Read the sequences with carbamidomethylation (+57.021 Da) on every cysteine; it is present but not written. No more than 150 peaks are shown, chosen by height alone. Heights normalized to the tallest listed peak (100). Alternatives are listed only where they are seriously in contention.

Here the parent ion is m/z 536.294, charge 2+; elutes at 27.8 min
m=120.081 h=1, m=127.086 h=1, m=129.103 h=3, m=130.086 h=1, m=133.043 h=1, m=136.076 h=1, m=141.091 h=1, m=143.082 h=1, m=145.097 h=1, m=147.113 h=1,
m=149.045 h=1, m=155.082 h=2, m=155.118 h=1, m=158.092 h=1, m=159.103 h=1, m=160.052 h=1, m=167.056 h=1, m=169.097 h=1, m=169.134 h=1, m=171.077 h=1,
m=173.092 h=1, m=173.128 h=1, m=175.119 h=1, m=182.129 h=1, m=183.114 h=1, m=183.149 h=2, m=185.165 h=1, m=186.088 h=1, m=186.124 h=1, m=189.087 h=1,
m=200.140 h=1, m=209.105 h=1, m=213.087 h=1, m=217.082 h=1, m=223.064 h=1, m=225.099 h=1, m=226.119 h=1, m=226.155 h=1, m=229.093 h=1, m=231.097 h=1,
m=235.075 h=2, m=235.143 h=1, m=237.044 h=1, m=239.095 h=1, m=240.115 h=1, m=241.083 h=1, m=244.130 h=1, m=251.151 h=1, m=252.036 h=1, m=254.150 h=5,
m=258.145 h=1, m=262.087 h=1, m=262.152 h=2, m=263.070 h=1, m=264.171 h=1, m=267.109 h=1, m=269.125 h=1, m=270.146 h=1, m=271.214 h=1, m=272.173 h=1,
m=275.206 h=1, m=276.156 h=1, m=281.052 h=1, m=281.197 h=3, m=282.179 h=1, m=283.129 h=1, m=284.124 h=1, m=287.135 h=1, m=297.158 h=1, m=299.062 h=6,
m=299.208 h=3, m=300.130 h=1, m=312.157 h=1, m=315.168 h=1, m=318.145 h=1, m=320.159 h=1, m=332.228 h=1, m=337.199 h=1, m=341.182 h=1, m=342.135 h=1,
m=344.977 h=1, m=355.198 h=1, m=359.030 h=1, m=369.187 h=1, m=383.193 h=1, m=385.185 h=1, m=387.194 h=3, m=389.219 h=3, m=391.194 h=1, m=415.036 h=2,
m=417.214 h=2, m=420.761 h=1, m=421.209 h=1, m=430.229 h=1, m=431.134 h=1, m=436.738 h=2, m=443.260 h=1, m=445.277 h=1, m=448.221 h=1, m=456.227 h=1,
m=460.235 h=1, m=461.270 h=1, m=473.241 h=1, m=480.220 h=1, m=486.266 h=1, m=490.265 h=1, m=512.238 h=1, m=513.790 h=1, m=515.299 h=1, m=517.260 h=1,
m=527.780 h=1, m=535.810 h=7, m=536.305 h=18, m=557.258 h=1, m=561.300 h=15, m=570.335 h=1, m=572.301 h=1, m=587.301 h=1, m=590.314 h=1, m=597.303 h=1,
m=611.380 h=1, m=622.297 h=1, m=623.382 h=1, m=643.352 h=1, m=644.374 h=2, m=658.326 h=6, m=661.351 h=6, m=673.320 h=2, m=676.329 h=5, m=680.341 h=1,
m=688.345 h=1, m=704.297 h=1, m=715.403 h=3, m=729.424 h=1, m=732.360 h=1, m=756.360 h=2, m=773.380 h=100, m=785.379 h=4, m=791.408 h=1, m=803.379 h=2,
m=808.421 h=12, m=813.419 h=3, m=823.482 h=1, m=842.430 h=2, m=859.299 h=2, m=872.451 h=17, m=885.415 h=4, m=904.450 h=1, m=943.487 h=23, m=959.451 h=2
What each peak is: [(175.119, "y1"), (262.152, "y2"), (391.194, "y3"), (490.265, "y4"), (561.300, "y5"), (676.329, "y6"), (773.380, "y7"), (387.194, "y7^2+"), (872.451, "y8"), (943.487, "y9"), (200.140, "b2"), (299.208, "b3"), (158.092, "y1-NH3"), (473.241, "y4-NH3"), (756.360, "y7-NH3"), (182.129, "b2-H2O"), (183.114, "b2-NH3"), (281.197, "b3-H2O"), (282.179, "b3-NH3"), (271.214, "a3"), (527.780, "precursor-NH3^2+"), (189.087, "internal-ES-CO"), (213.087, "internal-PD"), (217.082, "internal-ES"), (284.124, "internal-PDA"), (312.157, "internal-VPD"), (383.193, "internal-AVPD"), (512.238, "internal-PDAVE")]
Top candidate: KAVPDAVESR - 99%
Mods: none; Monoisotopic mass: 1070.5720 Da; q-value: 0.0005; Organism: Homo sapiens; Precursor neutral mass: 1070.573 Da; Order taken from the database: none

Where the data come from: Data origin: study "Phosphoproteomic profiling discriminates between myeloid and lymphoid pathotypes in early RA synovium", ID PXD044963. Source organism: Homo sapiens. Recorded for this sample: material: synovial tissue biopsy; clinical group: rheumatoid arthritis, lymphoid pathotype; treatment: none (treatment-naive); extract: total proteome. Proteolysis was carried out with trypsin. Note that the instrument was Q Exactive.